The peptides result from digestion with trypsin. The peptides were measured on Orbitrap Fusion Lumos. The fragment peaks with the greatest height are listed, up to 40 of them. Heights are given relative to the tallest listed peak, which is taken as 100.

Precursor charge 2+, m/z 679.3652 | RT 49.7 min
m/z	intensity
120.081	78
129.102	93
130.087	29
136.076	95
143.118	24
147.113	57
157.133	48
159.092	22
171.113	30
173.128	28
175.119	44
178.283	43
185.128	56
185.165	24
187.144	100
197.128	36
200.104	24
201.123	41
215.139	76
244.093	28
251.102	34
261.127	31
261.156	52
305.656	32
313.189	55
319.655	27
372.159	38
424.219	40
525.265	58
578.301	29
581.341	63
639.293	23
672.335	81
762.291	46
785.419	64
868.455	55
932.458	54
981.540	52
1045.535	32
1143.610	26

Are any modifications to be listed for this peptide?
Yes. Reportable: oxidation on M5.

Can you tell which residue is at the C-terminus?
Lysine (K)

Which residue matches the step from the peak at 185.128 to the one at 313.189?
The two peaks differ by 128.061; this matches glutamine (Q), residue mass 128.059.

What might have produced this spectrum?
1. LAQLM[+15.9949]IFTYGGK (0.99)

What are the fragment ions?
120.08 Imm-F, 129.10 y1-H2O, 130.09 y1-NH3, 136.08 Imm-Y, 147.11 y1, 157.13 a2, 185.13 b2, 200.10 int AQ, 261.13 int LM[+15.9949], 261.16 y3, 313.19 b3, 424.22 y4, 525.27 y5, 578.30 y10-H2O²⁺, 672.34 y6, 785.42 y7, 868.46 y8-CH4SO, 932.46 y8, 981.54 y9-CH4SO, 1045.54 y9